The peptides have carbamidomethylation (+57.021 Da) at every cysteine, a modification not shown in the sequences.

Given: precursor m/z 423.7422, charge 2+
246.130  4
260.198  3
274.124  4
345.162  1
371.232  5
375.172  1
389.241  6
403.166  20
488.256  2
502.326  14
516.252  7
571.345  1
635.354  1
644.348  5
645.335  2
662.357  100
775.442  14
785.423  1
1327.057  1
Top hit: AICLELK
Assignment confidence: very high
Molecular formula: C37H67N9O11S | Calculated monoisotopic mass: 845.4681 Da | Observed mass: 845.470 Da | Order taken from the database: L6-K7
Matched peaks: y5 662.357, CLE internal 403.166, y6 775.442, y4 502.326, ICLE internal 516.252, y3 389.241, y3-H2O 371.232, y5-H2O 644.348, IC-CO internal 246.130, IC internal 274.124, y2 260.198, y5-NH3 645.335, b3 345.162

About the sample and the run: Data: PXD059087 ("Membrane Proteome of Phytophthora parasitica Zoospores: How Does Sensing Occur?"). The material is from Phytophthora nicotianae. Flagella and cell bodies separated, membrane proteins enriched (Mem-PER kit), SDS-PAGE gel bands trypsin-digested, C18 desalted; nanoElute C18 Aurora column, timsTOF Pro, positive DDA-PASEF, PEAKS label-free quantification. The sample: material: zoospore flagella membrane fraction; time: zoospore stage; medium: V8 liquid medium, then 2% water agar for 7 days, zoospores released in water; extract: membrane-enriched (Mem-PER), SDS-PAGE gel band in-gel tryptic digest. Digestion of the proteins employed trypsin. The peptides were measured on timsTOF Pro.